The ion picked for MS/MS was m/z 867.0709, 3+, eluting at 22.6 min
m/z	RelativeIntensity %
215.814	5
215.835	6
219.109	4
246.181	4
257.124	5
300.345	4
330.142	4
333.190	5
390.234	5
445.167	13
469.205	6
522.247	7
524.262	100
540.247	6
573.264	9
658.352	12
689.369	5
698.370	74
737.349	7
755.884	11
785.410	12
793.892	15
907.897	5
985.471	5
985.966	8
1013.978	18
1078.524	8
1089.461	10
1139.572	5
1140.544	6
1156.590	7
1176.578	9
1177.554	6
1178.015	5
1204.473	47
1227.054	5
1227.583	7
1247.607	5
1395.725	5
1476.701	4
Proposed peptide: SGGQDKGSQEDDPAASQRPPSNSGVK, 0.90
Calculated monoisotopic mass: 2598.1906 Da | Precursor mass error: +0.1 ppm | Explained intensity: 52% | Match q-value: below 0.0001 | From protein: Transcription factor 20 (Tcf20, Q9EPQ8) | Taxon: Mus musculus | Order taken from the database: S1-Q4, S8-D11, P13-A15, S16-R18, P19-N22, S23-G24
Identified fragments: 246.181 (y2); 330.142 (b4); 390.234 (y4); 445.167 (b5); 573.264 (b6); 689.369 (y14-18(2+)); 698.370 (y14(2+)); 755.884 (y15(2+)); 785.410 (y8); 907.897 (b18(2+)); 985.471 (y19(2+)); 985.966 (y19(2+) M+1); 1013.978 (y20(2+)); 1089.461 (b11); 1139.572 (y11-17); 1156.590 (y11); 1204.473 (b12); 1227.054 (b25(2+)); 1395.725 (y14)

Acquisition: Source organism: Mus musculus. Enzyme used for proteolysis: trypsin. Data were collected with HCD fragmentation on Q Exactive HF-X.